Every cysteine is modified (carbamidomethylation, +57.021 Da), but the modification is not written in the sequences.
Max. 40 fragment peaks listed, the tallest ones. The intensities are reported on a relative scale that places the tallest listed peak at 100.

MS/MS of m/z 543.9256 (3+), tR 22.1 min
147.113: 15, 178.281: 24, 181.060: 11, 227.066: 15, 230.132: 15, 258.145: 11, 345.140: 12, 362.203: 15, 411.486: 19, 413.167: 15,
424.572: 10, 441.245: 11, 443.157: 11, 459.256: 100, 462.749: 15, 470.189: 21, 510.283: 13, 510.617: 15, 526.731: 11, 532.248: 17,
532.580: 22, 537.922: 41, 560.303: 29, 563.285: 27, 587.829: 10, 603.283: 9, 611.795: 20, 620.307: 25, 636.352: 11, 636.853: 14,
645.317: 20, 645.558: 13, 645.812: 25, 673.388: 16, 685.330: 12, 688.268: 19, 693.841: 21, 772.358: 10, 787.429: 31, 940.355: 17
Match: QDFNSNHNLTPSQK
Match probability: 99%
Elemental formula: C68H104N22O25 | Calculated mass: 1628.7543 Da | Error: +0.4 ppm | Matched intensity: 65% | Cleavages seen: 10 of 13 | Protein match: Breast cancer type 2 susceptibility protein (BRCA2, P51587) | Residues: 1095-1108 | Order taken from the database: Q1-D2, S5-N6, S12-Q13
Fragment annotation:
147.113: 15 <y1>, 178.281: 24 <?>, 181.060: 11 <?>, 227.066: 15 <b2-NH3>, 230.132: 15 <y4(2+)>, 258.145: 11 <y2-NH3>, 345.140: 12 <?>, 362.203: 15 <y3>, 411.486: 19 <?>, 413.167: 15 <b7-H2O(2+)>,
424.572: 10 <?>, 441.245: 11 <y4-H2O>, 443.157: 11 <?>, 459.256: 100 <y4>, 462.749: 15 <y8(2+)>, 470.189: 21 <b8-H2O(2+)>, 510.283: 13 <?>, 510.617: 15 <?>, 526.731: 11 <b9-H2O(2+)>, 532.248: 17 <?>,
532.580: 22 <?>, 537.922: 41 <precursor-H2O(3+)>, 560.303: 29 <y5>, 563.285: 27 <y10(2+)>, 587.829: 10 <?>, 603.283: 9 <?>, 611.795: 20 <y11-NH3(2+)>, 620.307: 25 <y11(2+)>, 636.352: 11 <?>, 636.853: 14 <?>,
645.317: 20 <?>, 645.558: 13 <?>, 645.812: 25 <?>, 673.388: 16 <y6>, 685.330: 12 <y12-NH3(2+)>, 688.268: 19 <b6-H2O>, 693.841: 21 <y12(2+)>, 772.358: 10 <?>, 787.429: 31 <y7>, 940.355: 17 <b8-NH3>

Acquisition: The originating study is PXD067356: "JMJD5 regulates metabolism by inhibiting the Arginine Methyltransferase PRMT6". Species listed for the study: Homo sapiens and Mus musculus. Sample details: genotype: JMJD5 wild type. The enzyme used for digestion was trypsin. Fragmentation by HCD; spectra measured on Orbitrap Fusion Lumos.